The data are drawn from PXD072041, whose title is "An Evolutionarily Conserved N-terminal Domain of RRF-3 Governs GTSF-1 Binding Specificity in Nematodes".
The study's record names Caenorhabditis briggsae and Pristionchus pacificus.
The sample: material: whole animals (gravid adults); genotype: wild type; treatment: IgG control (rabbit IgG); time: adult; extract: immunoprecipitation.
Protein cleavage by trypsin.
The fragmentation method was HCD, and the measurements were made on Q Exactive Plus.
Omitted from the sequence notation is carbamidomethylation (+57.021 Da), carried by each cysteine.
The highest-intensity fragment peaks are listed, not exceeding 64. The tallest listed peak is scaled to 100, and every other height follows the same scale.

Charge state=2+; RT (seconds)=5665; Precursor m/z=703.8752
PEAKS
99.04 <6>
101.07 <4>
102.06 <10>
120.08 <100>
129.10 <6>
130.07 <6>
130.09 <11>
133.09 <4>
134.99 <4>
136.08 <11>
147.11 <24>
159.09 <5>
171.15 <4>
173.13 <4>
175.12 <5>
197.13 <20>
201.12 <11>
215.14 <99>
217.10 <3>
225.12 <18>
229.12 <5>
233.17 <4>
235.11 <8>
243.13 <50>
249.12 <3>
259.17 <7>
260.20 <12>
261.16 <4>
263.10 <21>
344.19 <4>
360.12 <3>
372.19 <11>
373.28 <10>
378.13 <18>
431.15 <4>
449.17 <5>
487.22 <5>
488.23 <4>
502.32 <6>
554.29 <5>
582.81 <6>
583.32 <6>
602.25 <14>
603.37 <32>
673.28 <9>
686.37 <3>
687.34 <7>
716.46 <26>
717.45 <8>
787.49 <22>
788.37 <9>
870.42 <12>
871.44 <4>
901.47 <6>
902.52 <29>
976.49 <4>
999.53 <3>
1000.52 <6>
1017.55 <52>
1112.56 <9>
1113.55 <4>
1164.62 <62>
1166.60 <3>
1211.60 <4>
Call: ELFDDALTELLK
Estimated confidence: confident, 99%
Could also be: none
Modifications: none
Precursor mass error: +1.3 ppm
Intensity explained: 78%
Cleavages seen: 10 of 11
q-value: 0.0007
Source protein: DNA replication licensing factor MCM4 (WBGene00304847, A0A8R1Z7P6)
Residues: 783-794
Species: Pristionchus pacificus
Measured neutral mass: 1405.736 Da
Order not shown by the fragments: E1-L2
Explained peaks: 147.11 -> y1, 260.20 -> y2, 373.28 -> y3, 502.32 -> y4, 603.37 -> y5, 716.46 -> y6, 787.49 -> y7, 902.52 -> y8, 1017.55 -> y9, 1164.62 -> y10, 582.81 -> y10++, 243.13 -> b2, 129.10 -> y1-H2O, 130.09 -> y1-NH3, 999.53 -> y9-H2O, 1000.52 -> y9-NH3, 225.12 -> b2-H2O, 372.19 -> b3-H2O, 487.22 -> b4-H2O, 602.25 -> b5-H2O, 673.28 -> b6-H2O, 102.06 -> a1, 215.14 -> a2, 233.17 -> internal-LF-CO, 235.11 -> internal-FD-CO, 261.16 -> internal-LF, 263.10 -> internal-FD, 378.13 -> internal-FDD, 449.17 -> internal-FDDA, 120.08 -> immonium F, 583.32 -> y10++ M+1